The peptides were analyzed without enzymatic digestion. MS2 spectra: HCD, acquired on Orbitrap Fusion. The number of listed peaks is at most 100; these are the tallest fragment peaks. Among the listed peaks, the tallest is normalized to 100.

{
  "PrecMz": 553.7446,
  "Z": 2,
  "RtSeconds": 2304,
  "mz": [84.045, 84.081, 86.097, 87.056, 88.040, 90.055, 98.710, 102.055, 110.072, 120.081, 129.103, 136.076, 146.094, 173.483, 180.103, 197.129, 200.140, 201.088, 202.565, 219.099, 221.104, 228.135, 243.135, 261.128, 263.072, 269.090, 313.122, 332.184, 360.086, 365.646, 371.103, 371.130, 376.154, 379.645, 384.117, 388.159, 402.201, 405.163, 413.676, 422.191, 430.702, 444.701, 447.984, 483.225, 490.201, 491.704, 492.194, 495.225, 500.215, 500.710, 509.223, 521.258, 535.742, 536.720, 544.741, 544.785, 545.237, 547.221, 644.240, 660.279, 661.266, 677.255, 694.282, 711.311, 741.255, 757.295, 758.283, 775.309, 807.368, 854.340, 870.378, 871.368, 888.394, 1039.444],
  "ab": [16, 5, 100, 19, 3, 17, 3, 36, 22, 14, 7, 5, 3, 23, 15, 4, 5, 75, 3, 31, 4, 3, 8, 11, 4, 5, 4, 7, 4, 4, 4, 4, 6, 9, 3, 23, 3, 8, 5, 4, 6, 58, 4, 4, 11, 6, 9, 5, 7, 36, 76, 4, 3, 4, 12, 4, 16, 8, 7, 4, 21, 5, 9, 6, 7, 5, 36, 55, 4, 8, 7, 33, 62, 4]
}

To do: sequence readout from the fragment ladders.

Precursor neutral mass is 1105.475 Da (m/z 553.7446, charge state 2+).

y-ion series, C-terminus onward, starting at 19.018 (water plus a proton):
y1 90.055: +71.037 = A
y2 219.099: +129.044 = E
y3 332.184: +113.085 = L/I
Intact peptide (MH+) less the final y ion: 774.30 = a stretch that the mass alone does not identify

b series read N-terminus first; origin at a proton (1.007):
b2 261.128: +260.121 = a mass that would fit L/I + M(+15.99), or P + Y
b3 376.154: +115.026 = D
b4 490.201: +114.047 = N
b5 547.221: +57.020 = G
b6 661.266: +114.045 = N
b7 775.309: +114.043 = N
b8 888.394: +113.085 = L/I
From the final b ion to the whole peptide (MH+ minus water): 200.08 = a mass that would fit A + E, or C + P

Sequence with mass gaps: (260.121 Da)DNGNNLEA. Any L could be I.

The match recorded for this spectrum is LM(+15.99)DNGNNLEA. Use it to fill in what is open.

LM(+15.99) accounts for the 260.121 gap (calc. 260.119).
Its calculated mass is 1105.471 Da, and the precursor gives 1105.475.

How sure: 99%
Marked peaks:
imm(E-H2O) 84.045
imm(L/I) 86.097
imm(N) 87.056
imm(D) 88.040
y1 90.055
imm(E) 102.055
b2-CH4SO 197.129
int NL-CO 200.140
y2-H2O 201.088
y2 219.099
int NL 228.135
int LE 243.135
b2 261.128
int M(+15.99)D 263.072
y3 332.184
b3 376.154
b5-CH4SO 483.225
b4 490.201
prec-H2O(2+) 544.741
prec-NH3(2+) 545.237
b5 547.221
b6-NH3 644.240
b6 661.266
b7-CH4SO 711.311
b7-H2O 757.295
b7-NH3 758.283
b7 775.309
b8-H2O 870.378
b8-NH3 871.368
b8 888.394